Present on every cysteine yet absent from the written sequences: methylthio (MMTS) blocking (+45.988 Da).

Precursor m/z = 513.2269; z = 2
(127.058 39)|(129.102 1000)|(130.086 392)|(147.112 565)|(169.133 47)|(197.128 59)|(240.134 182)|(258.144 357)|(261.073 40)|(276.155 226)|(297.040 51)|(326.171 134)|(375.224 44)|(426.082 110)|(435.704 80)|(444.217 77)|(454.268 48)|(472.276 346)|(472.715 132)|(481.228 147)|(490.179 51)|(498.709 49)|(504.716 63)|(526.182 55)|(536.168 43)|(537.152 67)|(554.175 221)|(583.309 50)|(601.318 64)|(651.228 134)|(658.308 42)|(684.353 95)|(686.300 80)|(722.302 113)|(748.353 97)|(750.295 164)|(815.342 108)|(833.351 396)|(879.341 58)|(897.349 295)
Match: KCM[+15.9949]EPVEK (0.99)
Modifications: oxidation on M3
Monoisotopic mass: 1024.4392 Da
Matched intensity: 90%
Backbone bonds with an ion: 7 of 7
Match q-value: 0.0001
Measured neutral mass: 1024.439 Da
Order not shown by the fragments: none
Fragment annotation: 147.112 is y1 +K, 276.155 is y2 +E, 375.224 is y3 +V, 472.276 is y4 +P, 601.318 is y5 +E, 748.353 is y6 +M[+15.9949], 897.349 is y7 +C, 554.175 is b4, 651.228 is b5 +P, 750.295 is b6 +V, 879.341 is b7 +E, 129.102 is y1-H2O, 130.086 is y1-NH3, 258.144 is y2-H2O, 454.268 is y4-H2O, 583.309 is y5-H2O, 684.353 is y6-CH4SO, 833.351 is y7-CH4SO, 261.073 is b2-NH3, 490.179 is b4-CH4SO, 536.168 is b4-H2O, 537.152 is b4-NH3, 686.300 is b6-CH4SO, 815.342 is b7-CH4SO, 526.182 is a4, 722.302 is a6, 481.228 is precursor-CH4SO++, 504.716 is precursor-NH3++, 169.133 is internal PV-CO, 197.128 is internal PV, 297.040 is internal CM[+15.9949], 326.171 is internal EPV, 426.082 is internal CM[+15.9949]E

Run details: Sample source (organism): Marchantia polymorpha. Protease for the digest: trypsin. Fragmentation: HCD; instrument: Orbitrap Exploris 480.